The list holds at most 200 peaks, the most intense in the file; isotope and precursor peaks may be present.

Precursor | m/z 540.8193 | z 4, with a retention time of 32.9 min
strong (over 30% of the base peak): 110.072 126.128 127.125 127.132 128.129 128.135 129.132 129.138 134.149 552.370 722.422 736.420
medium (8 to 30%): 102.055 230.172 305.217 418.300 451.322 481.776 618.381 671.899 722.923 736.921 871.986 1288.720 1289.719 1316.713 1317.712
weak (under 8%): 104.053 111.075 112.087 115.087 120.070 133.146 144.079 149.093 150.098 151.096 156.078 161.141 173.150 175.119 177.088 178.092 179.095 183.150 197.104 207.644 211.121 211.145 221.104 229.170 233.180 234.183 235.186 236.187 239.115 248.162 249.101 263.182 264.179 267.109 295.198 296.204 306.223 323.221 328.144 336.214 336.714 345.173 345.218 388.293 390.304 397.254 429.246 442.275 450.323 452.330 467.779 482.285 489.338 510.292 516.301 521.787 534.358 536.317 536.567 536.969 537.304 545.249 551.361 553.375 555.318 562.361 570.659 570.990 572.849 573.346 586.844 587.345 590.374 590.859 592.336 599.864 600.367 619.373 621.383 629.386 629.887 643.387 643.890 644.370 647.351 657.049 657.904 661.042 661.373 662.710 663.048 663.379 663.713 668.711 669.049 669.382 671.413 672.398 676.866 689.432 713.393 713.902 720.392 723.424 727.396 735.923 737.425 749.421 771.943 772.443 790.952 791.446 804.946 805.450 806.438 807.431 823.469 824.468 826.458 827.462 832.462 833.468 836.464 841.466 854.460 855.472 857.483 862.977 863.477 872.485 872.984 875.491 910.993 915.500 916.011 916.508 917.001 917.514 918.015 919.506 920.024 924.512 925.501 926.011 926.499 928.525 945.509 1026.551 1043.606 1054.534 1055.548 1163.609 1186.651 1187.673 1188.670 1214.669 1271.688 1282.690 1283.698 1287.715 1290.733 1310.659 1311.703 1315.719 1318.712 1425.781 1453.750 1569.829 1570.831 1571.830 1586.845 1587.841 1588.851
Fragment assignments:
102.055	immonium E
104.053	immonium M
110.072	immonium H
111.075	immonium H 13C
112.087	immonium R-NH3
126.128	reporter ion
127.125	reporter ion
127.132	reporter ion
128.129	reporter ion
128.135	reporter ion
129.132	reporter ion
129.138	reporter ion
133.146	reporter ion
134.149	reporter ion
183.150	internal-PI-CO
211.121	internal-HT-CO
211.145	internal-PI
221.104	internal-HT-H2O
239.115	internal-HT
249.101	internal-EH-H2O
267.109	internal-EH
305.217	intact tag
306.223	intact tag 13C
336.214	y3-H2O++
336.714	y3-H2O++ 13C
345.173	internal-MGR
345.218	y3++
390.304	a1
418.300	b1
429.246	y5-H2O++
451.322	y1
452.330	y1 13C
481.776	b6++
489.338	b2
510.292	internal-PILGE
521.787	b7-NH3++
534.358	y2-H2O
536.317	precursor-H2O++++
536.567	precursor-NH3++++
536.969	b12+++
537.304	b12+++ 13C
552.370	y2
553.375	y2 13C
586.844	b8++
587.345	b8++ 13C
590.859	y8-H2O++
599.864	y8++
600.367	y8++ 13C
618.381	b3
643.387	b9++
643.890	b9++ 13C
647.351	internal-PILGEH
671.413	y3-H2O
671.899	b10++
672.398	b10++ 13C
689.432	y3
736.420	b11++
736.921	b11++ 13C
737.425	b11++ 13C2
749.421	b4
771.943	y11++
772.443	y11++ 13C
804.946	b12++
805.450	b12++ 13C
806.438	b5
836.464	y12++
857.483	y5-H2O
862.977	y13-H2O++
863.477	y13-H2O++ 13C
871.986	y13++
872.485	y13++ 13C
872.984	y13++ 13C2
875.491	y5
Leading candidate: [+304.2071]-IAEMGRPILGEHTK[+304.2071] - 99%
PTMs: a TMTpro tag on the N-terminus and a TMTpro tag on K14; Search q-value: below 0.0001

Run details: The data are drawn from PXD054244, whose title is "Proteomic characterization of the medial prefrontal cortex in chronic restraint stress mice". Sample: Mus musculus. Conditions of this sample: material: medial prefrontal cortex. The proteins were cleaved with trypsin. Spectra from Orbitrap Fusion Lumos.